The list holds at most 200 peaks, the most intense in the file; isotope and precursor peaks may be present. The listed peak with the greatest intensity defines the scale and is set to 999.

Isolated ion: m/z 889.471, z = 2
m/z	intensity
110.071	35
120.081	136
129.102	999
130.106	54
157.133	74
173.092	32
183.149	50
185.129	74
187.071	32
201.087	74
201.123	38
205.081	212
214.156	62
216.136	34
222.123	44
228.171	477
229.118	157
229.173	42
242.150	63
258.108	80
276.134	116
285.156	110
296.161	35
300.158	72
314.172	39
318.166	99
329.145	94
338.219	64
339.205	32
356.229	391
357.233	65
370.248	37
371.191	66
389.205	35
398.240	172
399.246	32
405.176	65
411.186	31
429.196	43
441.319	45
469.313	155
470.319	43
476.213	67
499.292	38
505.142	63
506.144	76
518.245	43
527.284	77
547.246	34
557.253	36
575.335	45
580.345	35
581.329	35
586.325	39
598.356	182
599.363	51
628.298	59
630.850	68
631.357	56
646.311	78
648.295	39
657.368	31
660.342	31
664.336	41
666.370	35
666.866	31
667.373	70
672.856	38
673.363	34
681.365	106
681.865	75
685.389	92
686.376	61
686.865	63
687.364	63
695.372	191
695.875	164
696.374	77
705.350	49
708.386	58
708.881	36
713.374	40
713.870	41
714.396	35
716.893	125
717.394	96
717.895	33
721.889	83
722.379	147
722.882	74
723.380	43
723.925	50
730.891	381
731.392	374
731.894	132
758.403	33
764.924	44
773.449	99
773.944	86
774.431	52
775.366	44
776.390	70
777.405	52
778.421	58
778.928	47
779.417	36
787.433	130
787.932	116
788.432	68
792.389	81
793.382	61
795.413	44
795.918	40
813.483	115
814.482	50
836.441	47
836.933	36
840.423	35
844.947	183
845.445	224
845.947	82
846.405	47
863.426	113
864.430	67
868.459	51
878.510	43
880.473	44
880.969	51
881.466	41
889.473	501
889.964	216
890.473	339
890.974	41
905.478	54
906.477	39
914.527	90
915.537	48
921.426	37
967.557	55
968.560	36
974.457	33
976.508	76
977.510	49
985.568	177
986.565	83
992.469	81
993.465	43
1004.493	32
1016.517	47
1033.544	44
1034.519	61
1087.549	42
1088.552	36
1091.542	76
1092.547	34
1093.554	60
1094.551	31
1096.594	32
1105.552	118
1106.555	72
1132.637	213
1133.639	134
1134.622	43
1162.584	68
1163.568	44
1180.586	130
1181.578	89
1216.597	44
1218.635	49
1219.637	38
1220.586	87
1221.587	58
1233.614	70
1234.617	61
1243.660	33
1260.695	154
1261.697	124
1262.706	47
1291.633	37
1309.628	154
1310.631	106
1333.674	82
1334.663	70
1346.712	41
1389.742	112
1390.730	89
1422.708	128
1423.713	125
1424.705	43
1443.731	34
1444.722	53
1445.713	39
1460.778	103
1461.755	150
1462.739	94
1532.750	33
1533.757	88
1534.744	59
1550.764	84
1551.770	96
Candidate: VKQIESKTAFQEALDA
Certainty: 99%
Close rivals: none
PTMs: none; Monoisotopic mass: 1776.9258 Da; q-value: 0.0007; From protein: Thioredoxin (TXN, P10599); Position in protein: 2-17; Species: Homo sapiens
Peaks accounted for: 120.081 imm. F, 157.133 internal-AL-CO, 173.092 internal-TA, 185.129 internal-AL, 187.071 y2-H2O, 201.087 internal-EA, 201.123 internal-LD-CO, 205.081 y2, 214.156 internal-QI-CO, 216.136 internal-SK, 228.171 b2, 229.118 internal-LD, 229.173 b2 13C, 242.150 internal-QI, 258.108 internal-QE, 276.134 internal-FQ, 296.161 internal-EAL-H2O, 300.158 y3-H2O, 314.172 internal-EAL, 318.166 y3, 329.145 internal-QEA, 338.219 b3-H2O, 339.205 b3-NH3, 356.229 b3, 357.233 b3 13C, 371.191 y4-H2O, 389.205 y4, 405.176 internal-FQE, 429.196 internal-EALD, 441.319 a4, 469.313 b4, 470.319 b4 13C, 476.213 internal-AFQE, 518.245 y5, 580.345 b5-H2O, 581.329 b5-NH3, 598.356 b5, 599.363 b5 13C, 628.298 y6-H2O, 630.850 b11 2+, 631.357 b11 2+ 13C, 646.311 y6, 667.373 b6-H2O, 685.389 b6, 686.865 b12-NH3 2+, 687.364 b12-NH3 2+ 13C, 695.372 b12 2+, 695.875 b12 2+ 13C, 696.374 b12 2+ 13C2, 721.889 b13-H2O 2+, 722.379 b13-NH3 2+, 722.882 b13-NH3 2+ 13C, 723.380 b13-NH3 2+ 13C2, 730.891 b13 2+, 731.392 b13 2+ 13C, 731.894 b13 2+ 13C2, 775.366 y7-H2O, 778.421 b14-H2O 2+, 778.928 b14-H2O 2+ 13C, 787.433 b14 2+, 787.932 b14 2+ 13C, 788.432 b14 2+ 13C2, 813.483 b7, 814.482 b7 13C, 836.441 b15-NH3 2+, 844.947 b15 2+, 845.445 b15 2+ 13C, 845.947 b15 2+ 13C2, 846.405 y8-H2O, 880.473 prec-H2O 2+, 880.969 prec-H2O 2+ 13C, 881.466 prec-H2O 2+ 13C2, 889.473 prec 2+, 914.527 b8, 915.537 b8 13C, 967.557 b9-H2O, 968.560 b9-H2O 13C, 985.568 b9, 986.565 b9 13C, 1093.554 y10, 1094.551 y10 13C, 1132.637 b10, 1133.639 b10 13C, 1162.584 y11-H2O, 1163.568 y11-NH3, 1180.586 y11, 1243.660 b11-NH3, 1260.695 b11, 1261.697 b11 13C, 1262.706 b11 13C2, 1309.628 y12, 1310.631 y12 13C, 1389.742 b12, 1422.708 y13, 1423.713 y13 13C, 1424.705 y13 13C2, 1460.778 b13, 1532.750 y14-H2O, 1550.764 y14, 1551.770 y14 13C

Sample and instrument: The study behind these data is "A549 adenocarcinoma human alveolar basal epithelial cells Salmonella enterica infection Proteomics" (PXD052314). Species in the dataset: Escherichia coli and Homo sapiens. Conditions of this sample: strain: A549; material: cells. Keep in mind that nobody digested this sample with a protease before measuring it. Acquisition details: instrument Orbitrap Exploris 480, fragmentation HCD.